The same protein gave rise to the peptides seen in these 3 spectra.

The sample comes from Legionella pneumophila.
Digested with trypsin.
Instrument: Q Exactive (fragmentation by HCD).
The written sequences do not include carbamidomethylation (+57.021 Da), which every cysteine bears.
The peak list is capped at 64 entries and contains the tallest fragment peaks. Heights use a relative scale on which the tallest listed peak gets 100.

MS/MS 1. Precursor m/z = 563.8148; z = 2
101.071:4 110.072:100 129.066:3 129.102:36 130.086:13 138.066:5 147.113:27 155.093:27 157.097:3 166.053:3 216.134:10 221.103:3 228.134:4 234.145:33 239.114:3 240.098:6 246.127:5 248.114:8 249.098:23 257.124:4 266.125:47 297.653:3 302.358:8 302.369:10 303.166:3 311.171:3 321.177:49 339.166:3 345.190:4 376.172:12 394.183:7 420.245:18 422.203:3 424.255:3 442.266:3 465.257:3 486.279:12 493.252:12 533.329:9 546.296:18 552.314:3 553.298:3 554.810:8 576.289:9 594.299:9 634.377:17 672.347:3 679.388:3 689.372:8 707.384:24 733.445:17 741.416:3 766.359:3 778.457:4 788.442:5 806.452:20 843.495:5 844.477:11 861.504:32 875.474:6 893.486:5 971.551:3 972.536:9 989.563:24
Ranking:
1. HQQVTLVSSK (0.99)
Explained peaks:
101.071,imm(Q)
110.072,imm(H)
129.102,y1-H2O
130.086,y1-NH3
147.113,y1
216.134,y2-H2O
228.134,internal-QV
234.145,y2
248.114,b2-H2O
249.098,b2-NH3
257.124,internal-QQ
266.125,b2
297.653,b5^2+
303.166,y3-H2O
321.177,y3
345.190,b6-H2O^2+
376.172,b3-H2O
394.183,b3
420.245,y4
442.266,internal-QVTL
465.257,a4
486.279,y9-H2O^2+
493.252,b4
533.329,y5
554.810,prec-H2O^2+
576.289,b5-H2O
594.299,b5
634.377,y6
679.388,a6
689.372,b6-H2O
707.384,b6
733.445,y7
778.457,a7
788.442,b7-H2O
806.452,b7
843.495,y8-H2O
844.477,y8-NH3
861.504,y8
875.474,b8-H2O
893.486,b8
971.551,y9-H2O
972.536,y9-NH3
989.563,y9

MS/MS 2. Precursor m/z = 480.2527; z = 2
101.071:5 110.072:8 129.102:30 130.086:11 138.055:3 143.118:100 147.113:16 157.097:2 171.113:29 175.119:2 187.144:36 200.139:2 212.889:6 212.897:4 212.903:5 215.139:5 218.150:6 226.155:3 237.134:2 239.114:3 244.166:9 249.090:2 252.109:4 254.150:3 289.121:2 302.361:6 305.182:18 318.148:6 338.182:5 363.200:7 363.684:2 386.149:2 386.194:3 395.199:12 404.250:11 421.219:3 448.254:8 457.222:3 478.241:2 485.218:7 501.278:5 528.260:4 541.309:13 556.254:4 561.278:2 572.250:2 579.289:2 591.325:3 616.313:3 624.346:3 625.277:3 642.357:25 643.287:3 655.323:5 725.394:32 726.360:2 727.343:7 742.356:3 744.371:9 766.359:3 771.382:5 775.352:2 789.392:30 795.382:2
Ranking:
1. GIM[Oxidation]THVSAK (0.99)
Explained peaks:
110.072,imm(H)
129.102,y1-H2O
130.086,y1-NH3
143.118,a2
147.113,y1
171.113,b2
200.139,y2-H2O
218.150,y2
237.134,internal-HV
239.114,internal-TH
249.090,internal-M[Oxidation]T
254.150,b3-CH4SO
305.182,y3
318.148,b3
338.182,internal-THV
363.200,y7-CH4SO^2+
386.149,internal-M[Oxidation]TH
386.194,y7-H2O^2+
395.199,y7^2+
404.250,y4
448.254,prec-CH4SO^2+
485.218,internal-M[Oxidation]THV
528.260,a5
541.309,y5
556.254,b5
591.325,b6-CH4SO
624.346,y6-H2O
642.357,y6
655.323,b6
725.394,y7-CH4SO
742.356,b7
771.382,y7-H2O
789.392,y7
795.382,b8-H2O

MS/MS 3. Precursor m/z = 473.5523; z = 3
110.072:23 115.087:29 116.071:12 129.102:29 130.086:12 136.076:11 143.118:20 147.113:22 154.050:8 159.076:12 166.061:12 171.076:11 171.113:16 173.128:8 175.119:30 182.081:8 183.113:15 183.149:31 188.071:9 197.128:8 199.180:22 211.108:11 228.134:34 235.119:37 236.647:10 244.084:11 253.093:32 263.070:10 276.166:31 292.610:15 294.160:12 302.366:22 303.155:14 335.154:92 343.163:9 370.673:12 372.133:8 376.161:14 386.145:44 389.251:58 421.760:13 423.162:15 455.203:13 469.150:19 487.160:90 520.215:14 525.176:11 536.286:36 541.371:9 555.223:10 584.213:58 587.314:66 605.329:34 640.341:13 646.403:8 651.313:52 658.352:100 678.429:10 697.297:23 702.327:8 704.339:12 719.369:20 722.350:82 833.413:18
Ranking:
1. SM[Oxidation]HDPIADM[Oxidation]LTR (0.99)
Explained peaks:
110.072,imm(H)
171.076,b2-CH4SO
175.119,y1
244.084,b4^2+
276.166,y2
292.610,b5^2+
372.133,b3
389.251,y3
423.162,b4-CH4SO
469.150,b4-H2O
487.160,b4
520.215,b5-CH4SO
536.286,y4
584.213,b5
587.314,y5-CH4SO
651.313,y5
658.352,y6-CH4SO
697.297,b6
704.339,y6-H2O
722.350,y6

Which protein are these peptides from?
Small ribosomal subunit protein uS8 (rpsH, Q5ZYM9).

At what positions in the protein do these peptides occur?
SMHDPIADMLTR (2-13), HQQVTLVSSK (22-31), GIMTHVSAK (110-118).

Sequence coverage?
24% of the protein: 31 of 131 residues.